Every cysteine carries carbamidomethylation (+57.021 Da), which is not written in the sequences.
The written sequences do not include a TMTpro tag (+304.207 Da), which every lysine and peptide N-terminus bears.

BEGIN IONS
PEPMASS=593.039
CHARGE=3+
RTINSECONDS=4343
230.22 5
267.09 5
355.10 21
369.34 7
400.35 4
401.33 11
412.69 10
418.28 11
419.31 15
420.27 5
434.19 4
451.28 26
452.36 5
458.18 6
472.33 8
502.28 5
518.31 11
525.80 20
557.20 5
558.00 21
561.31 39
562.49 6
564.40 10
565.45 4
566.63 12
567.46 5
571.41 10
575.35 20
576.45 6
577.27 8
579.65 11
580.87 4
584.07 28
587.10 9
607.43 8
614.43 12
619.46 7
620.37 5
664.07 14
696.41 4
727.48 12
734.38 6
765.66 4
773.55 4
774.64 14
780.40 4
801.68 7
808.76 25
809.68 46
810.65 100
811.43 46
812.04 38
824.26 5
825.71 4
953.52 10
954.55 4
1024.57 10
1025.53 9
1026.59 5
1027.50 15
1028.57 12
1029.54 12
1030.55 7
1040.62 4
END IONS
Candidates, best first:
  KSPEYLK (prob. 90%)
Calculated mass: 1776.0967 Da | Intensity explained: 17% | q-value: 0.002
Fragment assignments: 369.34 -> b1^2+, 412.69 -> b2^2+, 451.28 -> y1, 452.36 -> y1 isotope, 525.80 -> b4^2+, 564.40 -> y2, 565.45 -> y2 isotope, 587.10 -> prec-H2O^3+, 607.43 -> b5^2+, 664.07 -> b6^2+, 727.48 -> y3, 953.52 -> y5, 954.55 -> y5 isotope, 1040.62 -> y6

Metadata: This one is from Homo sapiens. Experimental condition: strain: HEK293; material: streptavidin pulldown of cell lysate; extract: biotinylated proteins (BASU proximity labelling, streptavidin enrichment); mixed conditions: ZIKV sfRNA-BoxB or control RNA motif, Zika virus or mock infection. The protease used was trypsin. Spectra were acquired by CID fragmentation; the instrument was Q Exactive HF. Fragment m/z values are accurate only to about 0.5.